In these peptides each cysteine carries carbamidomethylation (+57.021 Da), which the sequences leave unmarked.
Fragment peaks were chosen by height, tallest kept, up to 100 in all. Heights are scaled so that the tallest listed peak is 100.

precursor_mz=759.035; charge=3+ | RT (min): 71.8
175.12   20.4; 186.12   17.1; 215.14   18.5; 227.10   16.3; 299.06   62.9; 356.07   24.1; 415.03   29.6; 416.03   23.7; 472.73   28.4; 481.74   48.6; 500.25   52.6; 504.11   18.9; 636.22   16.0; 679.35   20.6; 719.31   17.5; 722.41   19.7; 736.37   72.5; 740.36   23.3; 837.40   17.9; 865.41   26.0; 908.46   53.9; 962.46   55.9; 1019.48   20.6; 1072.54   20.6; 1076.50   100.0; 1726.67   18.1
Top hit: LVHQMLADYQGGPEGGQGYVR
Probability correct: 0.90
Chemical formula: C99H151N29O31S | Cleavages seen: 9 of 20 | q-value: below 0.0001 | From protein: Exported phosphohydrolase (BATR1942_15425, A0ABM5M1R6) | Precursor neutral mass: 2274.083 Da | Order not fixed by the main ion series: L1-L6, A7-D8, Y9-Q10, G16-V20
Explained peaks:
| m/z | ion |
|---|---|
| 1076.50 | y11 |
| 736.37 | y7 |
| 962.46 | y9 |
| 908.46 | b8 |
| 481.74 | y9 2+ |
| 472.73 | y9-H2O 2+ |
| 865.41 | y8 |
| 679.35 | y6 |
| 1019.48 | y10 |
| 175.12 | y1 |
| 722.41 | b6 |
| 227.10 | PE internal |

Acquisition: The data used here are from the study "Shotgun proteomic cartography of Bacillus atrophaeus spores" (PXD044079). The material is from Bacillus atrophaeus ATCC 9372. Conditions of this sample: strain: ATCC 9372; material: spores; extract: SDS-PAGE single band, trypsin digest. Cleavage enzyme: trypsin. Instrument of acquisition: Q Exactive HF.